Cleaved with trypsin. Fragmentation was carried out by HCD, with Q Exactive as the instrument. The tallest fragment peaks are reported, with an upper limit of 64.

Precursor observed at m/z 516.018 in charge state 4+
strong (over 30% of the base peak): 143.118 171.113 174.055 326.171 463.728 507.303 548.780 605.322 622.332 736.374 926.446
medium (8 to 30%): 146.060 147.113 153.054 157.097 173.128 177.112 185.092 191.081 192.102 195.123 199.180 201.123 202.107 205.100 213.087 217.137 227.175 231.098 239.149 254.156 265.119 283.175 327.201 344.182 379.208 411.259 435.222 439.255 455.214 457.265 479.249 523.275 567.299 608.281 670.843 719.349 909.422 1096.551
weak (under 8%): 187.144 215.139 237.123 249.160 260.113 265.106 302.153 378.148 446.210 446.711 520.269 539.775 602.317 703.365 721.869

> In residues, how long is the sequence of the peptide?
17 residues long.

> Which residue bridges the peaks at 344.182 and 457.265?
Delta = 113.083; match: leucine or isoleucine (L/I) (residue mass 113.084).

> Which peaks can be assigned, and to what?
y1 +K (147.113), y4 +GFR (507.303), y4++ (254.156), y5 +D (622.332), y6 +N (736.374), y7 +W[Trp->Kynurenin] (926.446), y7++ (463.728), y8++ +L (520.269), y9 +G (1096.551), y9++ (548.780), y10++ +L (605.322), y11++ +M (670.843), b2 +ET (231.098), b3 +L (344.182), b4 +I (457.265), y6-NH3 (719.349), y7-NH3 (909.422), y7-NH3++ (455.214), y9-H2O++ (539.775), b2-H2O (213.087), b3-H2O (326.171), b4-H2O (439.255), b5-H2O (602.317), b6-H2O (703.365), internal LG-CO (143.118), internal LG (171.113), internal TL-CO (187.144), internal LI-CO (199.180), internal TL (215.139), internal LI (227.175), internal YT-CO (237.123), internal YT (265.119), internal MLG (302.153)

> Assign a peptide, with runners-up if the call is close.
ETLIYTMLGLW[Trp->Kynurenin]NDGFRK (90%)

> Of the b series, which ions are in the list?
b2, b3 and b4.

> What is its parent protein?
Putative creatinine amidohydrolase (Cst_c10320, L7VIX2, Thermoclostridium stercorarium), residues 151 to 167.

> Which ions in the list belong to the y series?
y1, y4, y5, y6, y7, y8, y9, y10 and y11.